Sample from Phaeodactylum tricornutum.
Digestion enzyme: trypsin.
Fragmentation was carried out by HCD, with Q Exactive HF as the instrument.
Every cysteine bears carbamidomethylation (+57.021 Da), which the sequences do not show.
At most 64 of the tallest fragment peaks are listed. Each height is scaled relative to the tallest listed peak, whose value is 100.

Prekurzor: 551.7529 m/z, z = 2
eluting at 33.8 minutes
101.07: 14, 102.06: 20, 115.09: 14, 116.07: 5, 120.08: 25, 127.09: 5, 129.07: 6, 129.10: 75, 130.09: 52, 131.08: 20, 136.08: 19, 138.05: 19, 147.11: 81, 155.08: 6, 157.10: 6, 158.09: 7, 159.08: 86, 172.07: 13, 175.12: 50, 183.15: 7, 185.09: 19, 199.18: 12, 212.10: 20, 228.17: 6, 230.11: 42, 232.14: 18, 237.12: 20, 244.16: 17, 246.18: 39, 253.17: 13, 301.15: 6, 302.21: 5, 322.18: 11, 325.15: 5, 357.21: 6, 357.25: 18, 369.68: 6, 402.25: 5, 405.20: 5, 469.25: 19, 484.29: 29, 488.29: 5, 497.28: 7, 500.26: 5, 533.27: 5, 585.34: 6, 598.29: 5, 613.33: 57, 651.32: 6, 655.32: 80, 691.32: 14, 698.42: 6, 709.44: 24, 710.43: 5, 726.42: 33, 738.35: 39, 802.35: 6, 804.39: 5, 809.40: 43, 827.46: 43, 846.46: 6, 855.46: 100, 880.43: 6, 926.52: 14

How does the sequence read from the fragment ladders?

The neutral mass of the precursor (m/z 551.7529, 2+) is 1101.491 Da.

y series, reading in from the C-terminus, initial value water plus a proton (19.018):
y1 175.12: +156.10 = R
y2 322.18: +147.06 = F
y3 469.25: +147.07 = F
y? 655.32: +186.07 = a gap that fits W, or A + D, or E + G (order open)
y? 802.35: +147.03 = M(+15.99)
What is left from the last y ion to MH+: 300.15 = an open gap

Series: b; read from: N-terminus; start: a proton (1.007):
b2 159.08: +158.07 = a gap that fits A + S, or G + T (order open)
b3 230.11: +71.03 = A
b4 301.15: +71.04 = A

Putting the steps together: [158.07 Da]AAM(ox)[186.07 Da]FFR. This is not a full sequence.

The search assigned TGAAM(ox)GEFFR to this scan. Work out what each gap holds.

158.07: TG, 158.069 by calculation
186.07: GE, 186.064 by calculation
Peptide mass: 1101.491 Da (calculated).

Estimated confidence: confident, 99%
Peak identities:
mz,ion
175.12,y1+
322.18,y2+
469.25,y3+
655.32,y5+
802.35,y6+
159.08,b2+
230.11,b3+
301.15,b4+
158.09,y1-NH3+
738.35,y6-CH4SO+
809.40,y7-CH4SO+
880.43,y8-CH4SO+
212.10,b3-H2O+
131.08,a2+
102.06,imm(E)
120.08,imm(F)